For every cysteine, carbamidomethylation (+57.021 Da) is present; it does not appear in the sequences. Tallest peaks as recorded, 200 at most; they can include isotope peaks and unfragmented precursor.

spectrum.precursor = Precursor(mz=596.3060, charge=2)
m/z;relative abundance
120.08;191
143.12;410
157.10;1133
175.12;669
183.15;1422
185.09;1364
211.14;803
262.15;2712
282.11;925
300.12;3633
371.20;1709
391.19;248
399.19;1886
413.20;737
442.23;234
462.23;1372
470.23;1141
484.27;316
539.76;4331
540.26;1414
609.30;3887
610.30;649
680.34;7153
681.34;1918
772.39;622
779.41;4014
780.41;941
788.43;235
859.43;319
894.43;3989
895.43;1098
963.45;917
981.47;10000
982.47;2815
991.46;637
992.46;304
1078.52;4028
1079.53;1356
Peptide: IPSDVAFAESR
Confidence: secure
Chemical formula: C52H82N14O18; Monoisotopic mass: 1190.5932 Da; Mass error: +3.6 ppm; Intensity explained: 93%; Bond coverage: 10 of 10; Source protein: Urease subunit alpha 2 (ureC2, Q57CE8); Location: 332-342; Protein's organism: Brucella abortus; Observed mass: 1190.597 Da; Stretches of unproven order: none
Ions assigned:
imm. F	120.08
int. PS-CO	157.10
y1	175.12
a2	183.15
int. PS	185.09
b2	211.14
y2	262.15
int. PSD-H2O	282.11
int. PSD	300.12
y3	391.19
int. PSDV	399.19
b4	413.20
y4	462.23
int. PSDVA	470.23
y10(2+)	539.76
y10(2+) 13C	540.26
y5	609.30
y5 13C	610.30
y6	680.34
y6 13C	681.34
y7	779.41
y7 13C	780.41
y8	894.43
y8 13C	895.43
y9-H2O	963.45
y9	981.47
y9 13C	982.47
y10	1078.52
y10 13C	1079.53

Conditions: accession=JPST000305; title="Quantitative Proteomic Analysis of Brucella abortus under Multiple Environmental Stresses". Species: Brucella abortus. Protein cleavage by trypsin. These spectra were measured on Q Exactive.